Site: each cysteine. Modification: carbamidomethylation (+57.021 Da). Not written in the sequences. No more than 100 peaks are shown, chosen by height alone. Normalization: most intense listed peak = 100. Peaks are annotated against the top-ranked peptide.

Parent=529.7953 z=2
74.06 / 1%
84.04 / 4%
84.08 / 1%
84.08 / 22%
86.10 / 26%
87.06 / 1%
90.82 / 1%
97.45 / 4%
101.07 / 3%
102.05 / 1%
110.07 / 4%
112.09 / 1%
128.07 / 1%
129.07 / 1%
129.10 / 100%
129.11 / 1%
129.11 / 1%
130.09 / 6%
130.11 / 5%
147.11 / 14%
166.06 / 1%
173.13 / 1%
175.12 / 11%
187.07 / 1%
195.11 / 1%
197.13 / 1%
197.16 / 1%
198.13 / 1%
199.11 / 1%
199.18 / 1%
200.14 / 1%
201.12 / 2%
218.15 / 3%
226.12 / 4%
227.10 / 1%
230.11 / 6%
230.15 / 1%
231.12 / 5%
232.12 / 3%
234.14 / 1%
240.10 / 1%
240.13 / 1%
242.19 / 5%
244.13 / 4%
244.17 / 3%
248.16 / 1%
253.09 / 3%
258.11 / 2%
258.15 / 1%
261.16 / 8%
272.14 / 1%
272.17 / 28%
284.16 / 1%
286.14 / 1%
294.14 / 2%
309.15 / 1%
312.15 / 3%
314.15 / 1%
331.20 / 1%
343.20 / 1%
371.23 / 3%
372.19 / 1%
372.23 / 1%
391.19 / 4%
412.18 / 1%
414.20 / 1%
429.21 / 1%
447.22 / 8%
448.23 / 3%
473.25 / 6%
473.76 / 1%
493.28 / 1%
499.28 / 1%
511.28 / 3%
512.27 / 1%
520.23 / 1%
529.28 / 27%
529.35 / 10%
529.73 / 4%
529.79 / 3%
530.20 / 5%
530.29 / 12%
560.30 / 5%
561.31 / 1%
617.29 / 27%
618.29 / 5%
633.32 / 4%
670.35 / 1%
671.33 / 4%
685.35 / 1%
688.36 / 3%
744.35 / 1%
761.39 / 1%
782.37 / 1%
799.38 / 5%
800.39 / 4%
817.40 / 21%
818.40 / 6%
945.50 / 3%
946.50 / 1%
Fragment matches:
- y1 +K, 147.11
- y2 +N, 261.16
- y4 +GE, 447.22
- y5 +I, 560.30
- y6 +Q, 688.36
- y7 +E, 817.40
- y8 +K, 945.50
- y8^2, 473.25
- b2 +IK, 242.19
- b3 +E, 371.23
- b4 +Q, 499.28
- y1-H2O, 129.10
- y1-NH3, 130.09
- y2-NH3, 244.13
- y3-H2O, 372.19
- y4-H2O, 429.21
- y5-NH3^2, 272.14
- y6-H2O, 670.35
- y6-NH3, 671.33
- b8-NH3^2, 448.23
- precursor^2, 529.79
- internal-IGEN, 414.20
- imm(E-H2O), 84.04
- imm(K-NH3), 84.08
- imm(L/I), 86.10
- imm(N), 87.06
- imm(Q), 101.07
- imm(E), 102.05
- b3 isotope, 372.23
- y8^2 isotope, 473.76
- y5 isotope, 561.31
- y7 isotope, 818.40
- y8 isotope, 946.50
Assignment: IKEQIGENK
Assignment confidence: confident
PTMs: none
Monoisotopic mass: 1057.5768 Da
Precursor mass error: -0.7 ppm
Bond coverage: 7 of 8
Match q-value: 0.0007
Taxon: Mus musculus
Order taken from the database: G6-E7

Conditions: Source organism: Mus musculus. Conditions of this sample: material: whole brain lysate immunoprecipitate; treatment: control IgG IP; extract: gel plug in-gel tryptic digest. Digestion protease: trypsin. Data were collected with HCD fragmentation on Q Exactive Plus.